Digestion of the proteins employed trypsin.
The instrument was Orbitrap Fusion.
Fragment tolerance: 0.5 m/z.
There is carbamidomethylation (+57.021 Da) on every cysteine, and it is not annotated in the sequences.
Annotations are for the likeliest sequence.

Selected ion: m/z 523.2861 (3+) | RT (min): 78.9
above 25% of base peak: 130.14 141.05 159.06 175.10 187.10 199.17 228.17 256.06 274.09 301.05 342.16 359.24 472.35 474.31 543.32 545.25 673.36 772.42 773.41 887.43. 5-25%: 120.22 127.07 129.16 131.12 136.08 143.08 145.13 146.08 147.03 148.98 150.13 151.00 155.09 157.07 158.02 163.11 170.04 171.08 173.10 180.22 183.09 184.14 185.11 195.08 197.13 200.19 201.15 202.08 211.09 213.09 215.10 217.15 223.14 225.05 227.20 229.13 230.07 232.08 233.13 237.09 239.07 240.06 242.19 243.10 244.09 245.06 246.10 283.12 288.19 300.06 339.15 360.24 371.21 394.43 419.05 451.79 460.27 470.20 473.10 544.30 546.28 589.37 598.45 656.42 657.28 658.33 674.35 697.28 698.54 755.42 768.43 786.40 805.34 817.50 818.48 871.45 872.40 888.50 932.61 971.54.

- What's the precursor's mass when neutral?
  With 1.00728 as the proton mass, (m/z − 1.00728) × 3 = 1566.836 Da.

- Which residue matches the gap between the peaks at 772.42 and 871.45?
  The peaks are 99.03 apart, matching valine (V) with residue mass 99.07.

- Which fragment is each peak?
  {"175.10": "y1 +R", "359.24": "y3 +PS", "472.35": "y4 +L", "543.32": "y5 +A", "658.33": "y6 +D", "772.42": "y7 +N", "871.45": "y8 +V", "129.16": "b2 +GA", "228.17": "b3 +V", "470.20": "b5 +LE", "598.45": "b6 +Q", "360.24": "y3 13C", "544.30": "y5 13C", "773.41": "y7 13C"}

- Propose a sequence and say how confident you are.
  GAVLEQVVNDALPSR (0.99)

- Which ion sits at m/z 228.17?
  At m/z 228.17: b3, corresponding to the first 3 residues (GAV), charge 1+.

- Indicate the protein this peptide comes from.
  Trigger factor (tig, A0R199), residues 61 to 75.

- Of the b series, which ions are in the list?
  b2, b3, b5 and b6.